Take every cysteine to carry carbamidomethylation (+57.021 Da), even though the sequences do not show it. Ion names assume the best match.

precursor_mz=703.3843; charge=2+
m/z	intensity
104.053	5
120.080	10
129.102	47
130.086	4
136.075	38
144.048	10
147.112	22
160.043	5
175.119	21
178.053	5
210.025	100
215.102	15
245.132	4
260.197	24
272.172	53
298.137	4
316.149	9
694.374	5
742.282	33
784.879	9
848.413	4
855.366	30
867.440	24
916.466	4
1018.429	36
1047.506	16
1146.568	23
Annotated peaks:
  147.112 y1
  260.197 y2
  916.466 b8
  1047.506 b9
  1146.568 b10
  129.102 y1-H2O
  130.086 y1-NH3
  694.374 precursor-H2O²⁺
  104.053 immonium M
  120.080 immonium F
Sequence: QRVEQAGFMVLK, probability 0.90
Modified residues: none | Chemical formula: C62H104N18O17S | Theoretical neutral mass: 1404.7548 Da | Error: -0.5 ppm | Explained intensity: 29% | Bond coverage: 4 of 11 | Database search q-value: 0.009 | Source protein: N-acetylmuramoyl-L-alanine amidase AmiC (amiC, Q88DD0) | Neutral mass: 1404.754 Da | Residues the ladder does not order: Q1-F8
Likely co-fragmented peptide: VDTAYLCEYRD, 2+, precursor 702.81. Ions: b2 215.102, b3 316.149, y5 742.282, y6 855.366, y7 1018.429

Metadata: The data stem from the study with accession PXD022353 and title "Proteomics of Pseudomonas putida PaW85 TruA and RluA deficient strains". Sample species: Pseudomonas putida KT2440. The sample: strain: PaW85 (KT2440 isogenic); material: whole cells; genotype: wild type; medium: M9 glucose + casamino acids; time: mid-log phase. Digestion enzyme: trypsin. What were the spectra measured on? LTQ Orbitrap XL.